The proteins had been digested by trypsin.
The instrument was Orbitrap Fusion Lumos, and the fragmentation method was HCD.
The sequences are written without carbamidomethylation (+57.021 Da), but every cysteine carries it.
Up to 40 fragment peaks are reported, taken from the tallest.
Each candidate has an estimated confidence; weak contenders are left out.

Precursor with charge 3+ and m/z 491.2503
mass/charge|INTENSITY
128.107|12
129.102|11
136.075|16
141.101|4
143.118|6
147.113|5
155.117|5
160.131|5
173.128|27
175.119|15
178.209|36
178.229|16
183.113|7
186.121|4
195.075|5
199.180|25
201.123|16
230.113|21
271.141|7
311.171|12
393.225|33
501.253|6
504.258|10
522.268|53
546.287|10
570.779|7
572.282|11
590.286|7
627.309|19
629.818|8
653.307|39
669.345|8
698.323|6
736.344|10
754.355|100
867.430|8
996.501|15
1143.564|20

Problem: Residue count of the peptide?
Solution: Its length is 11 residues.

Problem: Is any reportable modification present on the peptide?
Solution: Yes. Modification list: a diglycine remnant of ubiquitin on K5.

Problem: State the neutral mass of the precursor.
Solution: From (m/z − 1.00728) × 3 we get 1470.729 Da.

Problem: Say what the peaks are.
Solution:
175.119	y1 +R
393.225	y3 +FA
522.268	y4 +E
653.307	y5 +M
754.355	y6 +T
996.501	y7 +K(+114.04)
1143.564	y8 +F
572.282	y8^2
201.123	b2 +VT
504.258	y4-H2O
736.344	y6-H2O
627.309	y9-H2O^2
183.113	b2-H2O
311.171	b3-H2O
173.128	a2
230.113	internal TQ

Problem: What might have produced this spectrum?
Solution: VTQFK(+114.04)TMEFAR
Match probability: 99%
Other contenders: n/a

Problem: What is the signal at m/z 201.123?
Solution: The peak at m/z 201.123 belongs to b2, i.e. the first 2 residues (VT), charge 1+.

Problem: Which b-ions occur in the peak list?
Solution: b2.